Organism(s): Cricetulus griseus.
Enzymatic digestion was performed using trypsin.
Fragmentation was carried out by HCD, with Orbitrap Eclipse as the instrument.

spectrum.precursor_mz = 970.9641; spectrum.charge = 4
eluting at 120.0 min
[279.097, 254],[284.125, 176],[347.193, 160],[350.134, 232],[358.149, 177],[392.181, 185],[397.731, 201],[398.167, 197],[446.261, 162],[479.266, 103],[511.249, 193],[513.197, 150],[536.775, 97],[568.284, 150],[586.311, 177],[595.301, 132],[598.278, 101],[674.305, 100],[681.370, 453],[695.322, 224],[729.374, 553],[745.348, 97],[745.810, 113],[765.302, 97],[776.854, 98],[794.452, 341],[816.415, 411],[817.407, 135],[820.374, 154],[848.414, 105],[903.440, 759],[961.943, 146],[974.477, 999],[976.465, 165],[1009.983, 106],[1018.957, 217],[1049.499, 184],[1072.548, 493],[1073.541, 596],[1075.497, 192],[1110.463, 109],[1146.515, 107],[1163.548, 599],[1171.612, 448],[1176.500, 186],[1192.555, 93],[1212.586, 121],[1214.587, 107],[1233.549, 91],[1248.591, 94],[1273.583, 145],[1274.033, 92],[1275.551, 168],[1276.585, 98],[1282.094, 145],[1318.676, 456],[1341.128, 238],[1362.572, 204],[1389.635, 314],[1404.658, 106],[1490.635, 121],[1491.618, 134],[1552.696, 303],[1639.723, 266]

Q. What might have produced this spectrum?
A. HGYPLILYDVFPDAC[+57.0215]KEFQEAGEQVASSPADVAEK
P(correct): 0.99
Also possible: none in contention

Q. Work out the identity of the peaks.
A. 974.477 y10 | 903.440 y9 | 1073.541 y11 | 729.374 y7 | 1072.548 b9 | 1318.676 b11 | 681.370 b6 | 1171.612 b10 | 816.415 y8 | 794.452 b7 | 279.097 int(YD) | 397.731 b7^2+ | 392.181 int(LYD) | 358.149 b3 | 586.311 b10^2+ | 284.125 int(PDA) | 446.261 y4 | 347.193 y3 | 568.284 b5 | 1282.094 y24^2+ | 1273.583 y24-NH3^2+ | 1009.983 b17^2+ | 1404.658 b24^2+ | 479.266 b8^2+ | 536.775 b9^2+ | 1248.591 y34^3+ | 1233.549 y23^2+

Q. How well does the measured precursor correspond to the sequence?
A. The calculated m/z comes out at 970.9648, for an error of -0.7 ppm.

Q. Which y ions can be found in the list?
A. y3, y4, y7, y8, y9, y10, y11, y23, y24 and y34.

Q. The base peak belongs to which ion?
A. m/z 974.477 corresponds to y10, i.e. the last 10 residues (ASSPADVAEK), charge 1+.

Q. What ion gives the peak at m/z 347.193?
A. You are looking at y3 at m/z 347.193, which corresponds to the last 3 residues (AEK), charge 1+.